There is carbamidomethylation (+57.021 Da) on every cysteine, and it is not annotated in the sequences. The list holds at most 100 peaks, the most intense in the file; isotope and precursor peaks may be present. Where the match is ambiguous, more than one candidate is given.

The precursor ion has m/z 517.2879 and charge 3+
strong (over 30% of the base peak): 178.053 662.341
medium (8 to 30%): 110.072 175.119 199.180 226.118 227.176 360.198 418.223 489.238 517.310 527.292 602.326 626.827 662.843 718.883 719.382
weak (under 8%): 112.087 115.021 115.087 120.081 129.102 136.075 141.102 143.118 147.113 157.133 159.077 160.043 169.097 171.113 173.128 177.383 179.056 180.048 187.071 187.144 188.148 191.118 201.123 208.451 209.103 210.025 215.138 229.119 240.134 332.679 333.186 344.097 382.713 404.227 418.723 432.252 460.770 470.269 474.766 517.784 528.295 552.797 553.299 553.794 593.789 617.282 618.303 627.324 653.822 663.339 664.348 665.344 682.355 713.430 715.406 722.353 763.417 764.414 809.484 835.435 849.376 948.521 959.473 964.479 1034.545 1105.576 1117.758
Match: LLAHRDEILEANR - 99%
Modified residues: none; Elemental formula: C66H112N22O21; Monoisotopic mass: 1548.8372 Da; Mass error: +3.0 ppm; Matched intensity: 46%; Bonds covered: 9 of 12; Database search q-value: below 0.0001; Protein match: Gamma-glutamyl phosphate reductase (RAM_36295, A0A9R0P3J1); Taxon: Amycolatopsis mediterranei; Order not shown by the fragments: H4-R5, D6-E7, A11-N12
Assigned peaks: {"175.119": "y(1)", "360.198": "y(3)", "489.238": "y(4)", "602.326": "y(5)", "715.406": "y(6)", "959.473": "y(8)", "626.827": "y(10) 2+", "662.341": "y(11) 2+", "718.883": "y(12) 2+", "227.176": "b(2)", "835.435": "b(7)", "418.223": "b(7) 2+", "948.521": "b(8)", "474.766": "b(8) 2+", "618.303": "y(10)-NH3 2+", "653.822": "y(11)-NH3 2+", "199.180": "a(2)", "209.103": "int. AH", "110.072": "imm(H)", "112.087": "imm(R-NH3)", "418.723": "b(7) 2+ isotope", "627.324": "y(10) 2+ isotope", "662.843": "y(11) 2+ isotope", "663.339": "y(11) 2+ 2nd isotope", "719.382": "y(12) 2+ isotope"}
Looks chimeric with: APQFAGGGVVHGPTPR, 3+, precursor 516.61. Ions: b(2) 169.097, y(4) 470.269, y(5) 527.292, y(6) 664.348, y(7) 763.417

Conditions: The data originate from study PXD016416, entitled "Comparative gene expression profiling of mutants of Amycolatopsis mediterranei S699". The sample was prepared from Amycolatopsis mediterranei S699. Sample conditions: material: cells. Digestion of the proteins employed trypsin. The spectra were recorded on Q Exactive.